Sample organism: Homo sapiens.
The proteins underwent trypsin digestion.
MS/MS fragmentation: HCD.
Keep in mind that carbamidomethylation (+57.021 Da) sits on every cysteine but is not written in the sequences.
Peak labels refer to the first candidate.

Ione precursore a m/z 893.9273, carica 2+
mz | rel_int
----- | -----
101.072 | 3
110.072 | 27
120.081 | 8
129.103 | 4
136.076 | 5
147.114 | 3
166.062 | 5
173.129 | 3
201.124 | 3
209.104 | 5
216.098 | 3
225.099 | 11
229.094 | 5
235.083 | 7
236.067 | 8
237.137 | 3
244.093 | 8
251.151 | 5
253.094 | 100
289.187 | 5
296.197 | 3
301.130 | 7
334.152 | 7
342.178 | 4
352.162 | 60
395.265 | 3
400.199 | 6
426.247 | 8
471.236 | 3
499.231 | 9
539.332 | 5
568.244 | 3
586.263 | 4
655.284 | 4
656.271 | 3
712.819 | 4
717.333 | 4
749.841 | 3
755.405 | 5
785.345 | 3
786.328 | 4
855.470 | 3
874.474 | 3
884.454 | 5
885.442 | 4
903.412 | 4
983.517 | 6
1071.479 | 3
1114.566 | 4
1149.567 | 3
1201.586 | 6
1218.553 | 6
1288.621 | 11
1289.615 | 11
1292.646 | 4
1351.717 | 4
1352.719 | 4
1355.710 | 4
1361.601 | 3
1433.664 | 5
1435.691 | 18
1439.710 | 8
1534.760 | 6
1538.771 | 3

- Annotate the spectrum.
  147.114 is y1 | 289.187 is y3 | 426.247 is y4 | 539.332 is y5 | 755.405 is y7 | 884.454 is y8 | 983.517 is y9 | 1114.566 is y10 | 1201.586 is y11 | 1288.621 is y12 | 1435.691 is y13 | 1534.760 is y14 | 253.094 is b2 | 352.162 is b3 | 499.231 is b4 | 586.263 is b5 | 903.412 is b8 | 1361.601 is b12 | 749.841 is b13 2+ | 129.103 is y1-H2O | 201.124 is y2-NH3 | 235.083 is b2-H2O | 334.152 is b3-H2O | 655.284 is b6-H2O | 786.328 is b7-H2O | 225.099 is a2 | 471.236 is a4 | 209.104 is internal HA | 237.137 is internal HV | 251.151 is internal LH | 110.072 is imm. H | 120.081 is imm. F | 1289.615 is y12 isotope

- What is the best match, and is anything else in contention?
  DHVFSSMVESELHAAK
ID confidence: 99%